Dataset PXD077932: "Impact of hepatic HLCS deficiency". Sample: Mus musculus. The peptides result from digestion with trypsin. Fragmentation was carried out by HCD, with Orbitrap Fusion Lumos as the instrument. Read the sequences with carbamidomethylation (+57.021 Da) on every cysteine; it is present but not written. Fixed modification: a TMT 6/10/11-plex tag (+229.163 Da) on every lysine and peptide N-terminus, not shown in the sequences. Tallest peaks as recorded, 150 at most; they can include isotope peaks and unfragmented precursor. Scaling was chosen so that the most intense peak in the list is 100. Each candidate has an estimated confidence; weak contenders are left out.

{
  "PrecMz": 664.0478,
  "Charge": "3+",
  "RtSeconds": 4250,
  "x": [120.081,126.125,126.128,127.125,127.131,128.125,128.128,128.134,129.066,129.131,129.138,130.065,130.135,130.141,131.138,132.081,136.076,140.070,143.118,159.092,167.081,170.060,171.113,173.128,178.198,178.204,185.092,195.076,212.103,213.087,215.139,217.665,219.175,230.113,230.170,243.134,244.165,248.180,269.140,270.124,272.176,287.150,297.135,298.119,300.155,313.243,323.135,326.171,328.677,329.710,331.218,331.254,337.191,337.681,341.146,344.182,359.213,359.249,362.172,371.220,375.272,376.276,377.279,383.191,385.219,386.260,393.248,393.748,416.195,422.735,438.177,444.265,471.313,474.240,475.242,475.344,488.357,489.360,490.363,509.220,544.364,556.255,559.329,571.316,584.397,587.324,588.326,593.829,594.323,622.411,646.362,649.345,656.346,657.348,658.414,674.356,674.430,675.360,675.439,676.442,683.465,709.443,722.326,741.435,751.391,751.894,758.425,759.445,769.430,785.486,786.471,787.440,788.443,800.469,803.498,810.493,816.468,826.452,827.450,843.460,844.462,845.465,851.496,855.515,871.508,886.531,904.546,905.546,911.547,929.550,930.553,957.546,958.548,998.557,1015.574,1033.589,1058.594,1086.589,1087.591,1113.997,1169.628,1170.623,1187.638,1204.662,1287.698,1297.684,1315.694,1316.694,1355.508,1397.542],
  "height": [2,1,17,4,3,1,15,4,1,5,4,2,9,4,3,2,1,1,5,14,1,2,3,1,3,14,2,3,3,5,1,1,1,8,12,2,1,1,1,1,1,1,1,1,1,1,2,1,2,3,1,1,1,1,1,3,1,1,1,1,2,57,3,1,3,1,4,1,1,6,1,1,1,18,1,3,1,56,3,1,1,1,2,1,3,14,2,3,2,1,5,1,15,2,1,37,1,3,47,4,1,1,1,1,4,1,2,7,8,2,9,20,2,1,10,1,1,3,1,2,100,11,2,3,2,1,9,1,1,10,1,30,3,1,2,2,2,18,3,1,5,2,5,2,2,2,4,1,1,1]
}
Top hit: EDLSLGLETQWLK
Assignment confidence: 50%
Competing matches: EDISLGLETQWLK, 50%
Mass alone cannot separate the I and L versions.
Measured neutral mass: 1989.122 Da
Interpreted peaks, taking the likeliest candidate: reporter ion = 126.13; reporter ion = 126.13; reporter ion = 127.13; reporter ion = 127.13; reporter ion = 128.13; reporter ion = 128.13; reporter ion = 128.13; reporter ion = 129.13; reporter ion = 129.14; reporter ion = 130.14; reporter ion = 130.14; reporter ion = 131.14; internal LG-CO = 143.12; immonium W = 159.09; internal LG = 171.11; internal TQ-H2O = 212.10; internal LE-CO = 215.14; internal TQ = 230.11; intact tag = 230.17; internal LE = 243.13; internal GLE = 300.16; internal LET-H2O = 326.17; y3-NH3++ = 329.71; a1 = 331.22; internal LET = 344.18; b1 = 359.21; y1-NH3 = 359.25; y1 = 376.28; y1 13C = 377.28; internal TQW = 416.20; y5-NH3++ = 444.27; b2 = 474.24; b2 13C = 475.24; y2 = 489.36; y2 13C = 490.36; a3 = 559.33; b3 = 587.32; b3 13C = 588.33; a4 = 646.36; b4-H2O = 656.35; b4-H2O 13C = 657.35; y3-NH3 = 658.41; b4 = 674.36; b4 13C = 675.36; y3 = 675.44; y3 13C = 676.44; a5 = 759.45; b5-H2O = 769.43; y4-H2O = 785.49; y4-NH3 = 786.47; b5 = 787.44; b5 13C = 788.44; y4 = 803.50; y12++ = 816.47; b6-H2O = 826.45; b6-H2O 13C = 827.45; b6 = 844.46; b6 13C = 845.47; y5-H2O = 886.53; y5 = 904.55; y5 13C = 905.55; a7 = 929.55; a7 13C = 930.55; b7 = 957.55; b7 13C = 958.55; y6-H2O = 1015.57; y6 = 1033.59; a8 = 1058.59; b8 = 1086.59; b8 13C = 1087.59; b9-H2O = 1169.63; b9-H2O 13C = 1170.62; b9 = 1187.64; a10 = 1287.70; b10-H2O = 1297.68; b10 = 1315.69; b10 13C = 1316.69